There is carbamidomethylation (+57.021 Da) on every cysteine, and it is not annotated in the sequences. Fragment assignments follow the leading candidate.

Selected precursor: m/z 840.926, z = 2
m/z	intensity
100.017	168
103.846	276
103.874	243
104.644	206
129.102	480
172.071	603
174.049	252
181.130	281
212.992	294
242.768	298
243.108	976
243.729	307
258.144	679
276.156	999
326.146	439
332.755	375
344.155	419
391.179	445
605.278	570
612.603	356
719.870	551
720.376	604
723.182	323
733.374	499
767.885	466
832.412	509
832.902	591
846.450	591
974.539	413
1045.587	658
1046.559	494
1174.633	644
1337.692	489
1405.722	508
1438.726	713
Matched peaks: 129.10 y1-18, 172.07 b2, 243.11 b3, 258.14 y2-18, 276.16 y2, 326.15 b4-18, 344.16 b4, 391.18 y3, 605.28 y5, 719.87 y12^2, 720.38 y12^2 iso1, 733.37 y6, 767.89 b14^2, 832.41 parent-17^2, 846.45 y7, 974.54 y8, 1045.59 y9, 1174.63 y10, 1337.69 y11, 1405.72 b13, 1438.73 y12
Proposed peptide: NGATYEAKIKDVDEK
Confidence: 99%
Mods: none | Molecular formula: C72H117N19O27 | Monoisotopic mass: 1679.8366 Da | Backbone bonds with an ion: 12 of 14 | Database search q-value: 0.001 | Precursor neutral mass: 1679.837 Da | Order not shown by the fragments: N1-G2, D11-V12

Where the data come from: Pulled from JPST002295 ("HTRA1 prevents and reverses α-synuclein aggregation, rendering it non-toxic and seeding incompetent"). The biological source of the sample is Homo sapiens. Cleaved with trypsin. Spectrometer: Orbitrap Fusion Lumos.